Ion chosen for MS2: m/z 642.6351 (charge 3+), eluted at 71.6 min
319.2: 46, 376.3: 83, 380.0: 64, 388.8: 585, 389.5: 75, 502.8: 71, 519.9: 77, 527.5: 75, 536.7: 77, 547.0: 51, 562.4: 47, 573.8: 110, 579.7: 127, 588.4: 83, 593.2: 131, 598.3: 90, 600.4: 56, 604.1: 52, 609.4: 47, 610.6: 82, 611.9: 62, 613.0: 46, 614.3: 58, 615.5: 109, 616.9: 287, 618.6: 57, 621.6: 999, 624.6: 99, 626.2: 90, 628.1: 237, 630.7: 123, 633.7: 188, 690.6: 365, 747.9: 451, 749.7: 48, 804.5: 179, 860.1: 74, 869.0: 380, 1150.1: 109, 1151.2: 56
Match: [+42.0106]-M[+15.9949]ELDFGHFDERDK[+229.1629] - 99%
Mods: acetylation on the N-terminus, oxidation on M1 and a TMT 6/10/11-plex tag on K13; Chemical formula: C81[13C]4H125N20[15N]O28S; Monoisotopic mass: 1924.8828 Da; Mass error: +0.3 ppm; Matched intensity: 45%; Cleavages seen: 8 of 12; Species: Homo sapiens; Precursor neutral mass: 1924.883 Da; Residues whose order the peaks leave open: F8-D9, E10-K13
Ion assignments: 319.2 is b2; 376.3 is y1 or b6^2; 388.8 is y4^2; 519.9 is y6^2; 536.7 is y11^3; 547.0 is b4; 588.4 is y7^2; 616.9 is y8^2; 690.6 is y9^2; 747.9 is y10^2; 804.5 is y11^2; 860.1 is y12-H2O^2; 869.0 is y12^2

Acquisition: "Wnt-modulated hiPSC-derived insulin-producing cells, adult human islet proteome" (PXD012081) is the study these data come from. The sample originates from Homo sapiens. Conditions of this sample: run type: fraction series; material: hiPSC-derived pancreatic endocrine cells and adult pancreatic islets (mixed in TMT pool); extract: basic pH reversed-phase peptide fraction. Proteins were proteolysed with trypsin. Acquisition details: instrument Orbitrap Fusion, fragmentation CID. The fragment scans are low resolution (about ±0.5 m/z).